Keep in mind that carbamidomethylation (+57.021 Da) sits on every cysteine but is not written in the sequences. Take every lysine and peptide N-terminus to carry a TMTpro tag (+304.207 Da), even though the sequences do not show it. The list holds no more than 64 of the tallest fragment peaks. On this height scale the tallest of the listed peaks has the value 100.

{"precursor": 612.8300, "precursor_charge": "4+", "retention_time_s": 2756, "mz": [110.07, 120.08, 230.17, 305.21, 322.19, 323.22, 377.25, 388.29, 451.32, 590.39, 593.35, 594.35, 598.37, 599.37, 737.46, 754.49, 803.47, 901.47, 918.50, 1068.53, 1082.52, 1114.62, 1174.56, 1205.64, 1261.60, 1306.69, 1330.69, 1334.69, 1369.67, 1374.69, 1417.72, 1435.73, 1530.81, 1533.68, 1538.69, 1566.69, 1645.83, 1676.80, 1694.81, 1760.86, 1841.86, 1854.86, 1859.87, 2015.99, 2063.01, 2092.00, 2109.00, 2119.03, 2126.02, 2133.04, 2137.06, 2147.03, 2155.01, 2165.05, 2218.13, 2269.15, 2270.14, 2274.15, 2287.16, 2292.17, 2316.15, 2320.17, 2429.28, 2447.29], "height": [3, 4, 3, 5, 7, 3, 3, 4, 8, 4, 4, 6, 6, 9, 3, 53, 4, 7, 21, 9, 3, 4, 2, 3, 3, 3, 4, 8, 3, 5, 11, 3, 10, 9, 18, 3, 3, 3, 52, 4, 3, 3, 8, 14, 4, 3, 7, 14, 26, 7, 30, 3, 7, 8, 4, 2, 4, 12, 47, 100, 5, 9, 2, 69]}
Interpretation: NLRDDISSETSGDFRK
Confidence: 0.99
PTMs: only the fixed ones
Theoretical neutral mass: 2447.2902 Da
Mass error: +0.3 ppm
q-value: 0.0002
From protein: Annexin A3 (Anxa3, P14669)
Location: 140-155
Identified fragments:
ion	m/z
F immonium	120.08
whole tag	305.21
y(1)	451.32
y(2)-NH3	590.39
y(3)-NH3	737.46
y(3)	754.49
b(4)	803.47
b(5)-NH3	901.47
b(5)	918.50
y(7)	1114.62
b(8)	1205.64
a(9)	1306.69
y(9)	1330.69
b(9)	1334.69
y(10)	1417.72
b(10)	1435.73
y(11)	1530.81
y(12)	1645.83
b(13)-H2O	1676.80
b(13)	1694.81
y(13)	1760.86

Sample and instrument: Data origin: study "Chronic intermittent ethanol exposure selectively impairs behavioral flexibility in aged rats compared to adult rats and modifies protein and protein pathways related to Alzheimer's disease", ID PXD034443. The sample comes from Rattus norvegicus. Sample conditions: material: hippocampus; time: young adult (8 weeks old at start); tmt mix: ethanol gavage and water gavage rats; fraction: 21. Digestion: trypsin. The instrument in this experiment was Q Exactive HF.